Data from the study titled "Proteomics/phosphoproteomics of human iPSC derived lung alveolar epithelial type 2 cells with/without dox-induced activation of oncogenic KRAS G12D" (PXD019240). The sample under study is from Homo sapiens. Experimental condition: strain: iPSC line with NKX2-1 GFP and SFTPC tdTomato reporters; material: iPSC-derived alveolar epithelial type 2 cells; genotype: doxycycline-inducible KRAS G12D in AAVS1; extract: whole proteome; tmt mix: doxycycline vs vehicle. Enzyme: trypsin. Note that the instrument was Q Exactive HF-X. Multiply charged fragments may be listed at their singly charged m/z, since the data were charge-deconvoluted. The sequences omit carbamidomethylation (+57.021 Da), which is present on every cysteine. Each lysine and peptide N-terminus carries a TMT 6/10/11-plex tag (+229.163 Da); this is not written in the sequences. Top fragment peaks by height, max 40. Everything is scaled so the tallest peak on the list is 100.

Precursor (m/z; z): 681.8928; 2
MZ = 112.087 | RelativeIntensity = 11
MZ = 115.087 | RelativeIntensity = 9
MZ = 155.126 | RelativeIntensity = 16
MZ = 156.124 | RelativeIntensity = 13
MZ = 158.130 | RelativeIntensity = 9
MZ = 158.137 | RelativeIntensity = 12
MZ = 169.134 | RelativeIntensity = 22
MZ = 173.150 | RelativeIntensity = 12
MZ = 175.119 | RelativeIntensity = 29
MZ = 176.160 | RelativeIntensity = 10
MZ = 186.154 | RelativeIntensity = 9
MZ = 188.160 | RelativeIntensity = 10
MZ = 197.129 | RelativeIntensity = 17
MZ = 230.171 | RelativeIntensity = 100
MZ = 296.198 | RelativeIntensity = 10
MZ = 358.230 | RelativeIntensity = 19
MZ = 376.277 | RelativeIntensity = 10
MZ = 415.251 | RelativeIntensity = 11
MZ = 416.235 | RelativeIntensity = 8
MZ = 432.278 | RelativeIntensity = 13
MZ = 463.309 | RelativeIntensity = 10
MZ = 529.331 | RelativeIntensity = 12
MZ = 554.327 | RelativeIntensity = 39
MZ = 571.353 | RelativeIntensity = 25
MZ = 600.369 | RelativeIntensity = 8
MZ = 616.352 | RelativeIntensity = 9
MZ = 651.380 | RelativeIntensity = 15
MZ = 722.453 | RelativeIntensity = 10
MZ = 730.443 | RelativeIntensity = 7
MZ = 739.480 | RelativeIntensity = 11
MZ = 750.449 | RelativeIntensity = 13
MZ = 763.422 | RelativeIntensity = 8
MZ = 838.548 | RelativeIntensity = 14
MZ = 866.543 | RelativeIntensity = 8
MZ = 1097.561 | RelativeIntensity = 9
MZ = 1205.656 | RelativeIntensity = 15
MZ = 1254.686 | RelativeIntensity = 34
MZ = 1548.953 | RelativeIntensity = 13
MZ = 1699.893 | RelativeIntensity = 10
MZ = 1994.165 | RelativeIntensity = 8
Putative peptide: GESLFHSK, highly likely
Modified residues: only the fixed ones; Molecular formula: C56[13C]8H101N13[15N]2O17; Monoisotopic mass: 1361.7709 Da; Mass error: +0.1 ppm; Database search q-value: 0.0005; Taxon: Homo sapiens; Observed mass: 1361.771 Da; Residues the ladder does not order: G1-E2, S3-L4
What each peak is: 230.17 intact tag; 463.31 y2; 376.28 y1; 616.35 b4; 763.42 b5; 416.24 b2; 600.37 y3